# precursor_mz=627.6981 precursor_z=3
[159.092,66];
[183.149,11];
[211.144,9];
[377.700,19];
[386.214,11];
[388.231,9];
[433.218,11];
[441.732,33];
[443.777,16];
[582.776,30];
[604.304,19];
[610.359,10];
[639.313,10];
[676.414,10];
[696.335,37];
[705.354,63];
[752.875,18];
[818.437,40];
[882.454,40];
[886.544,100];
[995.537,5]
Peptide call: LRQQNNQIPIIMLTAK, fairly high
Molecular formula: C82H145N25O23S | Calculated mass: 1880.0666 Da | Precursor error: +3.1 ppm | Share of listed intensity explained: 45% | Cleavages seen: 4 of 15 | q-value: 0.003 | Order not shown by the fragments: L1-N6, P9-I10, I11-K16
What each peak is: y8 (886.54), b7 (882.45), b7^2+ (441.73), b6^2+ (377.70), y8^2+ (443.78), b7-17^2+ (433.22), internal-IP-28 (183.15), y6 (676.41), internal-IP (211.14), b8 (995.54)

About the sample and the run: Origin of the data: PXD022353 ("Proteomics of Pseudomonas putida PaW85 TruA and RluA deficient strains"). Sample origin: Pseudomonas putida KT2440. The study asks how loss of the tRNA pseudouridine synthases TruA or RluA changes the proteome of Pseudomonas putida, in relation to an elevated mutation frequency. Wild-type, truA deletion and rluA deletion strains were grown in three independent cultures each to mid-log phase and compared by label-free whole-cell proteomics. Experimental condition: strain: PaW85 (KT2440 isogenic); material: whole cells; genotype: truA deletion; medium: M9 glucose + casamino acids; time: mid-log phase. Proteins were subjected to digestion with trypsin. Recorded on LTQ Orbitrap XL.